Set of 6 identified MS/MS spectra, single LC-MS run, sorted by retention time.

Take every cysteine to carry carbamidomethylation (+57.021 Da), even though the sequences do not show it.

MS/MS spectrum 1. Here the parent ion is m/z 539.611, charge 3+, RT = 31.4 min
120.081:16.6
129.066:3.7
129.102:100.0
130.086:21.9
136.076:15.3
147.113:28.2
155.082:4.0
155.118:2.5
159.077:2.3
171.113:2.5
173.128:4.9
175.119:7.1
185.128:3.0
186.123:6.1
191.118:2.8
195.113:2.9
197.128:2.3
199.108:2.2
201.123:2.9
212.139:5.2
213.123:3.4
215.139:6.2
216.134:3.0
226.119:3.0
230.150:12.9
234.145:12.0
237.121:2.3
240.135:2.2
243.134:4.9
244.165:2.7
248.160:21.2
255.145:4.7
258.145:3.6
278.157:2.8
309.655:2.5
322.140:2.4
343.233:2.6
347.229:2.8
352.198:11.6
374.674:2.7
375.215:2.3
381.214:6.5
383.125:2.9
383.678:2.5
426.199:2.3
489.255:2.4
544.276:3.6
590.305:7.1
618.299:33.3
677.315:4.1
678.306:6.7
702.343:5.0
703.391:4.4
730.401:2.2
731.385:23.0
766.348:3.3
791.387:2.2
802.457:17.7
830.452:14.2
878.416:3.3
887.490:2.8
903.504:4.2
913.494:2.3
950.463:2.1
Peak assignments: {"147.11": "y1 +K", "234.15": "y2 +S", "381.21": "y3 +F", "544.28": "y4 +Y", "702.34": "y6 +SA", "230.15": "b2 +TK", "343.23": "b3 +I", "129.10": "y1-H2O", "130.09": "y1-NH3", "216.13": "y2-H2O", "212.14": "b2-H2O", "213.12": "b2-NH3", "322.14": "SAY internal", "120.08": "imm. F", "136.08": "imm. Y"}
Sequences that fit:
1) TKIEEGKESAYFSK (0.99)
Formula: C72H113N17O25
Taxon: Treponema denticola
Order not shown by the fragments: T1-K2, E4-E8, S9-A10
Likely also present: AFRNEIVTK, 2+, precursor 539.31. Ions: y2 248.16, y3 347.23, b3 375.22, b4 489.26, b5 618.30, b6 731.39, b7 830.45

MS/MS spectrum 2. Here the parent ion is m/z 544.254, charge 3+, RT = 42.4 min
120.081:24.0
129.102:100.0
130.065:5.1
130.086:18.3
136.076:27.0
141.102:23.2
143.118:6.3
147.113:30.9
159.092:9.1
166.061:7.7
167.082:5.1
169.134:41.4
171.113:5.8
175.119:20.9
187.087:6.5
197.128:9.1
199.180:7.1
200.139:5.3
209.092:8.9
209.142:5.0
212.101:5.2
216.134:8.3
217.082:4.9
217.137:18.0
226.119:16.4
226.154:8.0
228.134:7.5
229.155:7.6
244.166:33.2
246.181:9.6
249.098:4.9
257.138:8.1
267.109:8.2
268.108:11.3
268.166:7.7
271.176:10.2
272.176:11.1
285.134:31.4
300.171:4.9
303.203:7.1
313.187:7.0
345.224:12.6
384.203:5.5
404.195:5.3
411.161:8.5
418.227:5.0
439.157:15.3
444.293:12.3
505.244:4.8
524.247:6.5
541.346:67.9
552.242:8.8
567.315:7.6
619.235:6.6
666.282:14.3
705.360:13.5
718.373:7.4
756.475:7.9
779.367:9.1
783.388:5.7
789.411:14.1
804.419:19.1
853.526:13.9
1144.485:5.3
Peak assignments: {"147.11": "y1 +K", "246.18": "y2 +V", "197.13": "y3^2 +F", "567.32": "y5 +SS", "783.39": "y7 +SE", "1144.49": "y10 +DMD", "129.10": "y1-H2O", "130.09": "y1-NH3", "229.16": "y2-NH3", "217.14": "a2", "120.08": "imm. F"}
Sequences that fit:
1) IMNKDMDSESSFVK (0.90)
Formula: C68H111N17O25S2
Taxon: Treponema denticola
Order not shown by the fragments: I1-K4, D5-D7, S8-E9

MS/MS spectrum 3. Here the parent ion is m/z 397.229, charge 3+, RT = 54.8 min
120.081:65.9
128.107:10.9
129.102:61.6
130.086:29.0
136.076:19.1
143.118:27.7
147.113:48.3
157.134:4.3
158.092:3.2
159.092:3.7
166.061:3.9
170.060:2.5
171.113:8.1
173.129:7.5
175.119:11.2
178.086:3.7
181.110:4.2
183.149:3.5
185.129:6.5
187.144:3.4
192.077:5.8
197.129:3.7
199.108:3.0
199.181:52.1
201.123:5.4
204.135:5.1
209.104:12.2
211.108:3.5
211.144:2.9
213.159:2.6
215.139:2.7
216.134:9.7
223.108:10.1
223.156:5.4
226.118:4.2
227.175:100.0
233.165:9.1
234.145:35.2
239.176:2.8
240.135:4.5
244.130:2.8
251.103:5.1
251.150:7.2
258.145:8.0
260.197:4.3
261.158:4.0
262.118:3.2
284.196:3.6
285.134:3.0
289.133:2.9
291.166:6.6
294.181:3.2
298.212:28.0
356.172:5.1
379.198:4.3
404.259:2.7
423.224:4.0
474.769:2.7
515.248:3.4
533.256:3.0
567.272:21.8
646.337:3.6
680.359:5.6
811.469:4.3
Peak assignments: {"147.11": "y1 +K", "423.22": "y3 +FE", "811.47": "y6 +FLK", "474.77": "y7^2 +H", "171.11": "b2 +GL", "129.10": "y1-H2O", "130.09": "y1-NH3", "258.15": "y2-H2O", "143.12": "a2", "356.17": "AHF internal", "120.08": "imm. F"}
Sequences that fit:
1) GLAHFLKFEK (0.99)
Formula: C58H88N14O13
Taxon: Treponema denticola
Order not shown by the fragments: G1-L2, F5-K7, F8-E9

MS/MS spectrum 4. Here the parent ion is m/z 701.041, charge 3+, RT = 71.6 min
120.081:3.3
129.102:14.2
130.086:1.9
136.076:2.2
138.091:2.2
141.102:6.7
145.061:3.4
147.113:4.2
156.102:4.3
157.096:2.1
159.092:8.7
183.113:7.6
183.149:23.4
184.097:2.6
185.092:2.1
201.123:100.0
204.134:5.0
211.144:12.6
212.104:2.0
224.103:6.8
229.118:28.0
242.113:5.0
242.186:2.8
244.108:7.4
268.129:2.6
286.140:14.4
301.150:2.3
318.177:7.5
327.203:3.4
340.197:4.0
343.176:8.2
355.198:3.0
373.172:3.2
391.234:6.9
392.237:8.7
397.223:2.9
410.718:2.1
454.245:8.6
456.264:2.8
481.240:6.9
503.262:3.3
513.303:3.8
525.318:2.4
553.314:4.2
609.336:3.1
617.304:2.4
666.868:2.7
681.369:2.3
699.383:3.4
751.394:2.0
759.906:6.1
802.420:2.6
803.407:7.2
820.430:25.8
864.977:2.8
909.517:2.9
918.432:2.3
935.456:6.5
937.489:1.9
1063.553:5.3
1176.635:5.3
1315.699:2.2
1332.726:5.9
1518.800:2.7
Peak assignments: {"147.11": "y1 +K", "204.13": "y2 +G", "318.18": "y3 +N", "481.24": "y4 +Y", "609.34": "y5 +K", "820.43": "y7 +PN", "410.72": "y7^2", "935.46": "y8 +D", "1063.55": "y9 +K", "1176.64": "y10 +L", "1332.73": "y12 +GV", "666.87": "y12^2", "1518.80": "y13 +W", "759.91": "y13^2", "864.98": "y15^2 +PI", "229.12": "b2 +DL", "286.14": "b3 +G", "373.17": "b4 +S", "129.10": "y1-H2O", "130.09": "y1-NH3", "301.15": "y3-NH3", "803.41": "y7-NH3", "918.43": "y8-NH3", "1315.70": "y12-NH3", "751.39": "y13-NH3^2", "268.13": "b3-H2O", "802.42": "b15-NH3^2", "201.12": "a2", "145.06": "GS internal", "157.10": "GV internal", "183.15": "PI-CO internal", "185.09": "SP internal", "211.14": "PI internal", "212.10": "PN internal", "224.10": "GSP-H2O internal", "242.11": "GSP internal", "242.19": "LK internal", "244.11": "WG internal", "340.20": "PNK internal", "343.18": "WGV internal", "355.20": "LGSP internal", "397.22": "PIW internal", "454.25": "PIWG internal", "456.26": "IWGV internal", "503.26": "PNKY internal", "553.31": "PIWGV internal", "617.30": "PNKYN internal", "136.08": "imm. Y", "159.09": "imm. W"}
Sequences that fit:
1) DLGSPIWGVLKDPNKYNGK (0.99)
Formula: C96H149N25O28
Taxon: Treponema denticola
Order not shown by the fragments: D1-L2, P5-I6, G8-V9, P13-N14

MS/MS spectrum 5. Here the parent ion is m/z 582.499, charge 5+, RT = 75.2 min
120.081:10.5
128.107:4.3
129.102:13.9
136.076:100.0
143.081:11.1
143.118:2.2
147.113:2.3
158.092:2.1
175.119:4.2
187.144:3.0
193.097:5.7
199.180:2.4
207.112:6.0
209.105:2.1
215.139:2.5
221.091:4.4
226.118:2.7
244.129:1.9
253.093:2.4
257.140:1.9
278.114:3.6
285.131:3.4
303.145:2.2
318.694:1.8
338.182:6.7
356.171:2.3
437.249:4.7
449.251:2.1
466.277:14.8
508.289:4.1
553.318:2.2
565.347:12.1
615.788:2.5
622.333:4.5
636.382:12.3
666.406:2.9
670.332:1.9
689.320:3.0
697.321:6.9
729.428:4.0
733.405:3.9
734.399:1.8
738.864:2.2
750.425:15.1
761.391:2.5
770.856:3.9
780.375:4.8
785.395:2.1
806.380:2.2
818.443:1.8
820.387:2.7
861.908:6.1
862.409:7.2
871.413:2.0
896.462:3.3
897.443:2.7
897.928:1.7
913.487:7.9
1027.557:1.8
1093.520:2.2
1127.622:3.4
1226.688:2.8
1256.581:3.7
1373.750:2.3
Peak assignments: {"147.11": "y1 +K", "466.28": "y3 +YR", "565.35": "y4 +V", "636.38": "y5 +A", "318.69": "y5^2", "750.43": "y6 +N", "913.49": "y7 +Y", "1127.62": "y9 +TI", "1226.69": "y10 +V", "1373.75": "y11 +F", "143.08": "b2 +AA", "129.10": "y1-H2O", "449.25": "y3-NH3", "733.41": "y6-NH3", "896.46": "y7-NH3", "187.14": "TL-CO internal", "193.10": "YG-CO internal", "209.11": "AH internal", "215.14": "TL internal", "221.09": "YG internal", "244.13": "DK internal", "278.11": "YN internal", "356.17": "AHF internal", "120.08": "imm. F", "136.08": "imm. Y"}
Sequences that fit:
1) AAYGYSDKDAATLAHFVTIYNAVYRK (0.90)
Formula: C134H198N34O39
Taxon: Treponema denticola
Order not shown by the fragments: Y3-H15, T18-I19, Y24-R25

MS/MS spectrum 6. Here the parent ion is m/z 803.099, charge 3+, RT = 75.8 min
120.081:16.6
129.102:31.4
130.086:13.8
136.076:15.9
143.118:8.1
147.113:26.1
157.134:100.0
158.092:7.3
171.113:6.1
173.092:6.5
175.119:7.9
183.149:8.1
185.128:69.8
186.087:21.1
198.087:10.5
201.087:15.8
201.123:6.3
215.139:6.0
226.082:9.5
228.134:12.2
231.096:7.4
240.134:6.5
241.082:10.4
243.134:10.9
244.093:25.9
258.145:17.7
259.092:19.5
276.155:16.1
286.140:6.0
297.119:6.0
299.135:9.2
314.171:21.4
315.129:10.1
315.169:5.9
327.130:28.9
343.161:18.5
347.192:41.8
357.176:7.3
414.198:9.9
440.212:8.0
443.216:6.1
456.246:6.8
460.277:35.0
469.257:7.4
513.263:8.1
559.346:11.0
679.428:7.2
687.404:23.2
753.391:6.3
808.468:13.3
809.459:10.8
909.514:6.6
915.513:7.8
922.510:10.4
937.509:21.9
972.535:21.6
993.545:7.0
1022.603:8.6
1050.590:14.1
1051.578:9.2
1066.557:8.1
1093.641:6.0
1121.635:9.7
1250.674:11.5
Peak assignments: {"147.11": "y1 +K", "276.16": "y2 +E", "347.19": "y3 +A", "460.28": "y4 +I", "559.35": "y5 +V", "687.40": "y7 +GA", "915.51": "y9 +LD", "972.54": "y10 +G", "185.13": "b2 +AL", "314.17": "b3 +E", "443.22": "b4 +E", "809.46": "b7 +PIR", "937.51": "b8 +Q", "469.26": "b8^2", "1050.59": "b9 +I", "1121.64": "b10 +A", "1250.67": "b11 +E", "129.10": "y1-H2O", "130.09": "y1-NH3", "258.15": "y2-H2O", "157.13": "a2", "909.51": "a8", "1022.60": "a9", "1093.64": "a10", "143.12": "GL-CO internal", "158.09": "NA-CO internal", "171.11": "GL internal", "173.09": "AE-CO internal", "186.09": "NA internal", "201.09": "AE internal", "215.14": "LE-CO internal", "226.08": "EN-H2O internal", "228.13": "GAV internal", "231.10": "EE-CO internal", "241.08": "EE-H2O internal", "243.13": "LE internal", "244.09": "EN internal", "259.09": "EE internal", "286.14": "GLD internal", "297.12": "AEN-H2O internal", "315.13": "AEN internal", "343.16": "GLDG internal", "357.18": "AGLD internal", "679.43": "PIRQIA internal"}
Sequences that fit:
1) ALEEPIRQIAENAGLDGAVIAEK (0.99)
Formula: C104H175N29O36
Taxon: Treponema denticola
Order not shown by the fragments: A1-L2, P5-R7, N12-A13, L15-D16, G17-A18

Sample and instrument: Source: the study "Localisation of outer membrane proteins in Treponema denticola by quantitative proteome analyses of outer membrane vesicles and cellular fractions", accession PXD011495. Taxonomy: Treponema denticola ATCC 35405. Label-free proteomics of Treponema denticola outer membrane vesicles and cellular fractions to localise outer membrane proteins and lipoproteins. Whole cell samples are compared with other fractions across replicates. Experimental condition: strain: ATCC 35405. The peptides come from proteins digested with trypsin. These spectra were measured on Q Exactive.